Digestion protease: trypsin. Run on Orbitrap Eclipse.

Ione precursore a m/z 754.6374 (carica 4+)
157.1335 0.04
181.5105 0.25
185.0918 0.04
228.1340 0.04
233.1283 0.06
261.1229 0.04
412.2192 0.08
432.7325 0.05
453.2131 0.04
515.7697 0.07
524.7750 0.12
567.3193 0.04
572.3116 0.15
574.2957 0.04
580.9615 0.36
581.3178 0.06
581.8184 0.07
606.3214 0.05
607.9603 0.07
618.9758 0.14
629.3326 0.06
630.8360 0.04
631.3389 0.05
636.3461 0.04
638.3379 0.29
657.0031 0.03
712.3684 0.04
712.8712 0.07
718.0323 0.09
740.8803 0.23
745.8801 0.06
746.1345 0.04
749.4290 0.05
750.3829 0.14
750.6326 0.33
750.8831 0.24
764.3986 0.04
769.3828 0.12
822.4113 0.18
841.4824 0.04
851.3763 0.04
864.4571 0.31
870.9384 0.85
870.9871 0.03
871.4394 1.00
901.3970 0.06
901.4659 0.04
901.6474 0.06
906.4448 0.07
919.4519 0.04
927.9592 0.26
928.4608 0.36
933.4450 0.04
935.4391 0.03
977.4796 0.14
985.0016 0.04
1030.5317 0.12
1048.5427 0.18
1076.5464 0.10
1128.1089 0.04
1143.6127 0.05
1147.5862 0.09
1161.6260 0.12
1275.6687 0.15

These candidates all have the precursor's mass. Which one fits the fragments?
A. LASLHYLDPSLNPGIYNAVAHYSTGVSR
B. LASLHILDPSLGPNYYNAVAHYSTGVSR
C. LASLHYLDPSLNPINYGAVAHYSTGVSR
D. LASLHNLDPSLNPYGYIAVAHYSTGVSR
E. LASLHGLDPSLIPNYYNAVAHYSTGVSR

Choice D, LASLHNLDPSLNPYGYIAVAHYSTGVSR. Matching the b and y ions to the spectrum gives 7 for A, 8 for B, 7 for C, 26 for D and 7 for E.

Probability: 99%
Identified fragments: y6 at 606.3214, y7 at 769.3828, y8 at 906.4448, y9 at 977.4796, y10 at 1076.5464, y11 at 1147.5862, y11^2+ at 574.2957, y12^2+ at 630.8360, y13^2+ at 712.3684, y14^2+ at 740.8803, y15^2+ at 822.4113, y16^2+ at 870.9384, y16^3+ at 580.9615, y17^2+ at 927.9592, y17^3+ at 618.9758, y20^3+ at 718.0323, b6 at 636.3461, b7 at 749.4290, b8 at 864.4571, b8^2+ at 432.7325, b10 at 1048.5427, b10^2+ at 524.7750, b11 at 1161.6260, b11^2+ at 581.3178, b12 at 1275.6687, b12^2+ at 638.3379, y17-17^2+ at 919.4519, b10-18 at 1030.5317, b10-18^2+ at 515.7697, b11-18 at 1143.6127, b11-18^2+ at 572.3116, b12-18^2+ at 629.3326, a2 at 157.1335, precursor-17^4+ at 750.3829, int. PS at 185.0918, int. NL at 228.1340, int. PY-28 at 233.1283, int. PY at 261.1229, int. PSLN at 412.2192, b11^2+ isotope at 581.8184, y12^2+ isotope at 631.3389, precursor-17^4+ isotope at 750.6326, precursor-17^4+ 2nd isotope at 750.8831, y16^2+ isotope at 871.4394, y17^2+ isotope at 928.4608